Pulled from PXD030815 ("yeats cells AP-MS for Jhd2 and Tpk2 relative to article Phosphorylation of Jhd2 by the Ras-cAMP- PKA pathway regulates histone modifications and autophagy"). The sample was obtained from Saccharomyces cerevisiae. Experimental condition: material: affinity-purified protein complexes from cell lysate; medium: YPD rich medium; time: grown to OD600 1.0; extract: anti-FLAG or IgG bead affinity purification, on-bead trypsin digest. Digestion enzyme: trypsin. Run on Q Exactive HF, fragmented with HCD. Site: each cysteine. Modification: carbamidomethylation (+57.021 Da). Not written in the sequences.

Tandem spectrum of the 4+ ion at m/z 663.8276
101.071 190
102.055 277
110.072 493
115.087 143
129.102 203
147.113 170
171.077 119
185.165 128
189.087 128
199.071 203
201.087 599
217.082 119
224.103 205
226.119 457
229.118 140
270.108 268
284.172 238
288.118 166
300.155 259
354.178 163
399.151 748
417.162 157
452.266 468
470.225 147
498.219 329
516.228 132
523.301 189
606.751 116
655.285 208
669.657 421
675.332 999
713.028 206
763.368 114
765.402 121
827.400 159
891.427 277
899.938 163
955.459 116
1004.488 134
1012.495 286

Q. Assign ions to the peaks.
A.
147.113,y1 +K
284.172,y2 +H
452.266,y4 +PA
523.301,y5 +A
765.402,y7 +NQ
899.938,y15++
1012.495,y17++ +PQ
675.332,y17+++
713.028,y18+++ +L
217.082,b2 +ES
288.118,b3 +A
417.162,b4 +E
516.228,b5 +V
129.102,y1-H2O
1004.488,y9-NH3
763.368,y13-NH3++
827.400,y14-NH3++
891.427,y15-NH3++
955.459,y16-NH3++
199.071,b2-H2O
270.108,b3-H2O
399.151,b4-H2O
498.219,b5-H2O
102.055,a1
189.087,a2
201.087,int. AE
226.119,int. PQ
229.118,int. EV
300.155,int. AEV
354.178,int. PQQ
101.071,Imm-Q
110.072,Imm-H

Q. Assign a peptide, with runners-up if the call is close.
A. ESAEVLPQQQQQHQQQNQAPAHK - firm, 99%

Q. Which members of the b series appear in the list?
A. b2, b3, b4 and b5.

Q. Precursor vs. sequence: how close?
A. Calculated m/z: 663.8273; error: +0.5 ppm.

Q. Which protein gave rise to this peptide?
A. Class E vacuolar protein-sorting machinery protein HSE1 (HSE1, P38753), residues 190 to 212.